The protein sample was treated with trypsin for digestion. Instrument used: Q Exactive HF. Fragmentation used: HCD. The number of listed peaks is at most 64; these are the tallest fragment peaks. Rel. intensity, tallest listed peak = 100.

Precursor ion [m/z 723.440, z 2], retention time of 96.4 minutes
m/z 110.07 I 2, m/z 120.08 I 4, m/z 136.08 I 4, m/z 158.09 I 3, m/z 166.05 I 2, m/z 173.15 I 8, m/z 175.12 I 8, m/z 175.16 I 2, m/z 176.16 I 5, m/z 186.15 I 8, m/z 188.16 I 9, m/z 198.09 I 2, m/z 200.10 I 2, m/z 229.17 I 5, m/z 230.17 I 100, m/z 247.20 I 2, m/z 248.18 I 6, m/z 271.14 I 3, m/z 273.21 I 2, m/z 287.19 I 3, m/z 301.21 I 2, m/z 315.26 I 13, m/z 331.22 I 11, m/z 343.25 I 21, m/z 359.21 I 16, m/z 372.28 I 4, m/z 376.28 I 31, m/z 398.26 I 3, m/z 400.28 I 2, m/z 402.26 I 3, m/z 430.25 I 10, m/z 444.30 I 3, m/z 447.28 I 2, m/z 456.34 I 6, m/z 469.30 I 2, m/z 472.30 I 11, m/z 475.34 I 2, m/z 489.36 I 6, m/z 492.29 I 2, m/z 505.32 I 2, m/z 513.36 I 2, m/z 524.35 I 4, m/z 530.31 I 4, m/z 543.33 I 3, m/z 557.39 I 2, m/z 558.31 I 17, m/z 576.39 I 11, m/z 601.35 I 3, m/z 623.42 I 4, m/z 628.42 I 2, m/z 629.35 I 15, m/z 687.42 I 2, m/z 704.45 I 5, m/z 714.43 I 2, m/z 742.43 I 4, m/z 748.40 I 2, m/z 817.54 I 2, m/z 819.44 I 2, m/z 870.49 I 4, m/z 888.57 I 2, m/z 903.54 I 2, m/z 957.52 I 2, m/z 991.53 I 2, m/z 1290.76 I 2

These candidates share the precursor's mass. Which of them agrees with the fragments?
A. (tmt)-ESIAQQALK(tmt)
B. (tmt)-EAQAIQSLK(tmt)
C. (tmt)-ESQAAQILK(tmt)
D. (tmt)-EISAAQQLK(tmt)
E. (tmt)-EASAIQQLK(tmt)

Choice B ((tmt)-EAQAIQSLK(tmt)). b and y ions matched to peaks: 4 for A, 13 for B, 4 for C, 5 for D and 5 for E.

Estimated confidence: almost certain, 99%
Ions assigned:
- cleaved tag, 230.17
- int. AQA, 271.14
- a1, 331.22
- b1, 359.21
- y1, 376.28
- a2, 402.26
- b2, 430.25
- y2, 489.36
- a3, 530.31
- b3, 558.31
- y3, 576.39
- a4, 601.35
- b4, 629.35
- y4-NH3, 687.42
- y4, 704.45
- parent-H2O(2+), 714.43
- b5, 742.43
- y5, 817.54
- b6, 870.49
- y6, 888.57
- b7, 957.52